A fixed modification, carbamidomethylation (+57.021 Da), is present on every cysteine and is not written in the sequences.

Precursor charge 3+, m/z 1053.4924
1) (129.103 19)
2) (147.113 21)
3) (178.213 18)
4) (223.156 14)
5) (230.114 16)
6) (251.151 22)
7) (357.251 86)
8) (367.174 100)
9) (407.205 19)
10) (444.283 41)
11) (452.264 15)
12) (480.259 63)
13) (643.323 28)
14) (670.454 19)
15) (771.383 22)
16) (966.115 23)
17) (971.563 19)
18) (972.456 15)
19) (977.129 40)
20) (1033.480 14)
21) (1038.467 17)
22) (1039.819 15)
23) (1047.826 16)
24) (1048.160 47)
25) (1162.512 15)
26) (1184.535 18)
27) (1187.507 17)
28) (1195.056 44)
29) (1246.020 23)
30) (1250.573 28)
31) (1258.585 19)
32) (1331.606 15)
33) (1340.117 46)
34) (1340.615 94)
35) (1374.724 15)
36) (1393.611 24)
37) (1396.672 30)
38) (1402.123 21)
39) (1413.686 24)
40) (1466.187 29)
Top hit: TQHLYQSNENSSSSSICKDNADLLSPLK, carrying a sodium ion in place of a proton (+21.982 Da) at an undetermined site [possible]
Assignments: 129.103 [y1-H2O]; 147.113 [y1]; 223.156 [internal HL-CO]; 230.114 [b2]; 251.151 [internal HL]; 357.251 [y3]; 367.174 [b3]; 444.283 [y4]; 452.264 [a4]; 480.259 [b4]; 643.323 [b5]; 670.454 [y6]; 771.383 [b6]; 972.456 [b8]; 977.129 [y26^3+]; 1047.826 [precursor-NH3^3+]; 1048.160 [precursor-NH3^3+ isotope]; 1187.507 [b21^2+]; 1258.585 [y23^2+]; 1331.606 [y24-NH3^2+]; 1340.117 [y24^2+]; 1340.615 [y24^2+ isotope]; 1396.672 [y25^2+]

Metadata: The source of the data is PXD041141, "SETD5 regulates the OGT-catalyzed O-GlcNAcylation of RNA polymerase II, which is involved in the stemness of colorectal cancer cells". Species of origin: Homo sapiens. The sample: strain: HEK293T; material: cells, anti-FLAG immunoprecipitate (SETD5 gel band); genotype: Flag-SETD5 and OGT overexpression; treatment: Thiamet-G (OGA inhibitor); extract: anti-FLAG immunoprecipitation, in-gel tryptic digest. The proteins were cleaved with trypsin. Fragment spectra were generated by HCD and measured on Orbitrap Fusion Lumos.